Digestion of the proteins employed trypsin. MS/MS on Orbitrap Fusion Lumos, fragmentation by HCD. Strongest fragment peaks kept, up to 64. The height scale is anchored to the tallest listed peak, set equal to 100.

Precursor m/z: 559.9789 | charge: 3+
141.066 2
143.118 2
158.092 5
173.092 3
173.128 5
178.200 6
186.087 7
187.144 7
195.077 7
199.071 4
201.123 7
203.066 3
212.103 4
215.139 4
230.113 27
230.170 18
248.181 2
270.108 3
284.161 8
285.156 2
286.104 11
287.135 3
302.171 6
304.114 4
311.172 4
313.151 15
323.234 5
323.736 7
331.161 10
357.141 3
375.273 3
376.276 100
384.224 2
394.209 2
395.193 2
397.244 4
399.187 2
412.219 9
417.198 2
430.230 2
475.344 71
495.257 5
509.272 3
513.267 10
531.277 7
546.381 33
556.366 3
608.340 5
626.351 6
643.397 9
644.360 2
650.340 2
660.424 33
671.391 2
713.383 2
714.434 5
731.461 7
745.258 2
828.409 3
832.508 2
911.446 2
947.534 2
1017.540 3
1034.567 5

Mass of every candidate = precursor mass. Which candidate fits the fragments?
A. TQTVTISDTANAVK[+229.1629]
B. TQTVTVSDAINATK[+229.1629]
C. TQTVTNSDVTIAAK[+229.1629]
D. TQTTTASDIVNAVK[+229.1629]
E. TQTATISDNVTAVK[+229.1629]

Candidate A: TQTVTISDTANAVK[+229.1629]. b and y ions matched to peaks: 13 for A, 5 for B, 5 for C, 6 for D and 5 for E.

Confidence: almost certain
Ion assignments:
AN-CO internal: 158.092
TA internal: 173.092
TV-CO internal: 173.128
AN internal: 186.087
TI-CO internal: 187.144
TV internal: 201.123
SD internal: 203.066
b2-H2O: 212.103
TI internal: 215.139
b2: 230.113
intact tag: 230.170
TVT-H2O internal: 284.161
NAV internal: 285.156
SDT-H2O internal: 286.104
TAN internal: 287.135
TVT internal: 302.171
SDT internal: 304.114
b3-H2O: 313.151
b3: 331.161
y1: 376.276
b4-H2O: 412.219
TISD internal: 417.198
b4: 430.230
y2: 475.344
y8-NH3++: 509.272
b5-H2O: 513.267
b5: 531.277
y3: 546.381
b6-H2O: 626.351
y4-NH3: 643.397
b6: 644.360
y4: 660.424
b7-H2O: 713.383
y5-NH3: 714.434
y5: 731.461
b8-H2O: 828.409
y6: 832.508
y7: 947.534
y8-NH3: 1017.540
y8: 1034.567